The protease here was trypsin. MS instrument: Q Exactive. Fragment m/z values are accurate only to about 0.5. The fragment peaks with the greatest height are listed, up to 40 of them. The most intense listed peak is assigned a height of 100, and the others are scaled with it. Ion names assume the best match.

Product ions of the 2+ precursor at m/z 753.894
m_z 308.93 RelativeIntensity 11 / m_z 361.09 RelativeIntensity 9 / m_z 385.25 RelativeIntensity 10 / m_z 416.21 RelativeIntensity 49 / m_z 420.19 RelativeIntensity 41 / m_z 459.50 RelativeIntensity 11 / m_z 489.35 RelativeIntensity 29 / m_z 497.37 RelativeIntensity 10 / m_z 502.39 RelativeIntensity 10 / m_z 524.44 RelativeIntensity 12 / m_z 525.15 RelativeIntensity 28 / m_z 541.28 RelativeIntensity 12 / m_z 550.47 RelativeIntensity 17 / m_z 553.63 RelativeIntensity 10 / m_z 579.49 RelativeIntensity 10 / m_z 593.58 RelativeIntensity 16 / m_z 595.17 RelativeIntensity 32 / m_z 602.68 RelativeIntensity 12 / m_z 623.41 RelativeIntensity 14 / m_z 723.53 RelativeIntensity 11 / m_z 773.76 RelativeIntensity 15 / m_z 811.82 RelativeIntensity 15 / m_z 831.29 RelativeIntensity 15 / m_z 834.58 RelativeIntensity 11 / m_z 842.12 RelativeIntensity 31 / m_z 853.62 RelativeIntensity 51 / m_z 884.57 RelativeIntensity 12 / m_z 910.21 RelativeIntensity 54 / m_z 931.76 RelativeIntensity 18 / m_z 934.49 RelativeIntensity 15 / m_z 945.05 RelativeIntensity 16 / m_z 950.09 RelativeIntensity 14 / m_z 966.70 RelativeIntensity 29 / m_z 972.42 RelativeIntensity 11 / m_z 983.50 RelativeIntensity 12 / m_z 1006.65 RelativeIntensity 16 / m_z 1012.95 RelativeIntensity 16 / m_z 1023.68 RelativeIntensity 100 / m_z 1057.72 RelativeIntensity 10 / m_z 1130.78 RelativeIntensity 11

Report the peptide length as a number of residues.
14 residues in total.

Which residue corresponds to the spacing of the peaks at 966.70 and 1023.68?
The observed gap, 56.98, agrees with the residue mass of glycine (G), 57.02.

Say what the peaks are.
524.44: y4
623.41: y5 +V
853.62: y7 +TE
966.70: y8 +I
1023.68: y9 +G
385.25: b4
541.28: b6 +VG
884.57: b9 +ITE
983.50: b10 +V
1130.78: b11 +F
1006.65: y9-17

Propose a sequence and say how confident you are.
#1 VLGDVGITEVFSDR: 99%

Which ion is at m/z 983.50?
You are looking at b10 at m/z 983.50, which corresponds to the first 10 residues (VLGDVGITEV), charge 1+.

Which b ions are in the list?
b4, b6, b9, b10 and b11.

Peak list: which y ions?
y4, y5, y7, y8 and y9.